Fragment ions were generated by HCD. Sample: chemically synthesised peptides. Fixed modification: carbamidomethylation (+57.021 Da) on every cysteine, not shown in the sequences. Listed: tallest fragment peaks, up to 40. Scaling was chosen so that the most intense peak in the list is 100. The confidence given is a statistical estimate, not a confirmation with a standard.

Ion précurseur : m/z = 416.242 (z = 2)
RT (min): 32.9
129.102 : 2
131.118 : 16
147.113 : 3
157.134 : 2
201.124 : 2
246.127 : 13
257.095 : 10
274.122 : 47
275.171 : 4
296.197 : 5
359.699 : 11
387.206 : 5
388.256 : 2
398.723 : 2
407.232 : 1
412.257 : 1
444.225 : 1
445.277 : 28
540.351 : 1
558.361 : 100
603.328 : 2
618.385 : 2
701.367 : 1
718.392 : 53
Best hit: LCLGLGAK
Reliability: 99%
PTMs: only the fixed ones | Calculated mass: 830.4684 Da | Observed mass: 830.469 Da
Fragment matches:
* 129.102 = y1-H2O
* 147.113 = y1
* 201.124 = y2-NH3
* 246.127 = a2
* 274.122 = b2
* 275.171 = y3
* 359.699 = y7 2+
* 387.206 = b3
* 388.256 = y4
* 407.232 = precursor-H2O 2+
* 444.225 = b4
* 445.277 = y5
* 558.361 = y6
* 701.367 = y7-NH3
* 718.392 = y7